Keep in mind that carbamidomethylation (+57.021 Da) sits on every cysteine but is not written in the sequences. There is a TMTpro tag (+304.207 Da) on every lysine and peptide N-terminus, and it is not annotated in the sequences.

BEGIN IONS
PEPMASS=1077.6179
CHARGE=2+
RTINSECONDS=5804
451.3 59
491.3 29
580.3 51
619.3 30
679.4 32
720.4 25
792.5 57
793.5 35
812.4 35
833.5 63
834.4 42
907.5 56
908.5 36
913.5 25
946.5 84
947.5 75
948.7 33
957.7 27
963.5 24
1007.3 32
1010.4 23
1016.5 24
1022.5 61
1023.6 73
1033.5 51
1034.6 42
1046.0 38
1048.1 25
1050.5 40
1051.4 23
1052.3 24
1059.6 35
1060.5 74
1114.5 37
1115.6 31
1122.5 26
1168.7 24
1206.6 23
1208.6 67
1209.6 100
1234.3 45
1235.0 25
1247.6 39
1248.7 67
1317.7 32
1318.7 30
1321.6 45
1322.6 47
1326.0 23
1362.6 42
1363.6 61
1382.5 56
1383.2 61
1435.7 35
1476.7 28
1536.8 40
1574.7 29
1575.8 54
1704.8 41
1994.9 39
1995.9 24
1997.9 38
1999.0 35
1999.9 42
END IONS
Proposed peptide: WQTLLSVDDLVEK
How sure: confident, 99%
Alternatives: -
PTMs: only the fixed ones
Molecular formula: C86[13C]14H162N18[15N]4O29
Explained intensity: 37%
Backbone bonds with an ion: 12 of 12
Protein match: N-acetylglucosamine-6-sulfatase (GNS, P15586)
Protein's organism: Homo sapiens
Order taken from the database: none
Explained peaks:
946.5 b5
1208.6 y8
833.5 b4
1022.5 y6
451.3 y1
792.5 y4
907.5 y5
580.3 y2
1033.5 b6
1321.6 y9
1362.6 b9
1034.6 b6 iso1
834.4 b4 iso1
1247.6 b8
908.5 y5 iso1
793.5 y4 iso1
679.4 y3
619.3 b2
1574.7 b11
491.3 b1
720.4 b3
1016.5 b6-NH3

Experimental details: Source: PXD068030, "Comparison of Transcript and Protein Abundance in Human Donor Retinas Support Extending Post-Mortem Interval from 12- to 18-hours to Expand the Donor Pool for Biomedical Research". Origin (species): Homo sapiens. The sample: material: retina (macular punch inferior to fovea); mixed in multiplex: post-mortem interval 12 h and 18 h, 7 donors; fraction: high pH fraction 31% acetonitrile. Proteolysis: trypsin. Fragmentation was carried out by CID, with Orbitrap Eclipse as the instrument. Fragment tolerance: 0.5 m/z.